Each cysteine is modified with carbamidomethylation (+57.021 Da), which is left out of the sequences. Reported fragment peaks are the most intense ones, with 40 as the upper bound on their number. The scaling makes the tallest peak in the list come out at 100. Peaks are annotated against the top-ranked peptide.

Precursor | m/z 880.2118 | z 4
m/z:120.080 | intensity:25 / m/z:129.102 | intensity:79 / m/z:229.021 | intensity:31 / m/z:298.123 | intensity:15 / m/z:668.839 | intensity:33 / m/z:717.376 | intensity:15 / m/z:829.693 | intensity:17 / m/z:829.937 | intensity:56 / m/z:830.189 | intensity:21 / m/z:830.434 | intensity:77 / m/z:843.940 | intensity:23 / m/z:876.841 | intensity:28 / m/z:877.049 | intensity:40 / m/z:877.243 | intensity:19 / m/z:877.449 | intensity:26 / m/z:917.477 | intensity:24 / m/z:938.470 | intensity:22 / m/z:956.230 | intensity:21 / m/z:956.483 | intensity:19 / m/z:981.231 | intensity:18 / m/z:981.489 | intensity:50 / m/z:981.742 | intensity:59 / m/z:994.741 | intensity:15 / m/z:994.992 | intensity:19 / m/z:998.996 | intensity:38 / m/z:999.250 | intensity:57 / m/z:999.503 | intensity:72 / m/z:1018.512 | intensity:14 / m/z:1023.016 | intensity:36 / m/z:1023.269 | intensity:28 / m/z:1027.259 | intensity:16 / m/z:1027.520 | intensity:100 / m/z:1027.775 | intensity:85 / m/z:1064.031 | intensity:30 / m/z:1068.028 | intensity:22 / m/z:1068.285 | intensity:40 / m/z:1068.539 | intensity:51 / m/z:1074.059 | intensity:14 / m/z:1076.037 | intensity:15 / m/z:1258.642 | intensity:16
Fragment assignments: 830.434 y7, 1258.642 y11, 843.940 b17^2, 917.477 b18^2 +F, 1074.059 b21^2 +LEA, 120.080 immonium F
Peptide: KAVLTIDEKGTEAAGAMFLEAIPMSIPPEVKFN
Assignment confidence: weak
Close rivals: none
Precursor neutral mass: 3516.818 Da

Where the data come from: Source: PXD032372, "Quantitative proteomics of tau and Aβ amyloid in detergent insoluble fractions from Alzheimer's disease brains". Source organism: Homo sapiens. Conditions of this sample: material: frontal cortex; clinical group: Alzheimer's disease. Proteolytic enzyme: Lys-N. Fragmentation by HCD; spectra measured on Orbitrap Eclipse.